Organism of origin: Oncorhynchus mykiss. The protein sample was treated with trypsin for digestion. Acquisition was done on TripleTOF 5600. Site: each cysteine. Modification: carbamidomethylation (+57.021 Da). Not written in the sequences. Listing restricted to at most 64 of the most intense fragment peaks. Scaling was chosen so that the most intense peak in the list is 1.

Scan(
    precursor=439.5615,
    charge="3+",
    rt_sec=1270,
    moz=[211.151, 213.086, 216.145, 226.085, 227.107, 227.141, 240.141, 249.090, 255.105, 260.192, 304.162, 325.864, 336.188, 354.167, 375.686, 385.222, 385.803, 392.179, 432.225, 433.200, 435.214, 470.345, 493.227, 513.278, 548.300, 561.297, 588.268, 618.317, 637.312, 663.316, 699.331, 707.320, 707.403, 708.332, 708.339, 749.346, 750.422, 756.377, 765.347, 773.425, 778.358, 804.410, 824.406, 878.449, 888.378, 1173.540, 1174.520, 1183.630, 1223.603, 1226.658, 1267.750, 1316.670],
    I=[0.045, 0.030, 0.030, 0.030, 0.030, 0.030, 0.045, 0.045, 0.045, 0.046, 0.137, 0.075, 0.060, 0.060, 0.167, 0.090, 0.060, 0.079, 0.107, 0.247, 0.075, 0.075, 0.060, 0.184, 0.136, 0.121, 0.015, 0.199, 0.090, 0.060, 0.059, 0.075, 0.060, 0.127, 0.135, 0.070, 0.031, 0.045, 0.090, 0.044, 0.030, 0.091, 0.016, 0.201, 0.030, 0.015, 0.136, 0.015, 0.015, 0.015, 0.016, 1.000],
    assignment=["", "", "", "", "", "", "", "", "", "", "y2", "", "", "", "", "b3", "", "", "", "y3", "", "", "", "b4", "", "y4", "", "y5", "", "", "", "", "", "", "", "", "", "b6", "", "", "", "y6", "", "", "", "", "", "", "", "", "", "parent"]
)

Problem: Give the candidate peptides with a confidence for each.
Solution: LRDQWGKEER (confidence 99%)

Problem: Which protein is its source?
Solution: Galectin (LOC110504055, A0A8C7U4V3), residues 380 to 389 (not unique: other genes encoding it, 5).

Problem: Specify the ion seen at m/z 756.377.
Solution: Peak m/z 756.377 -> b6: the first 6 residues (LRDQWG), charge 1+.

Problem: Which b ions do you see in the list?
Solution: b3, b4 and b6.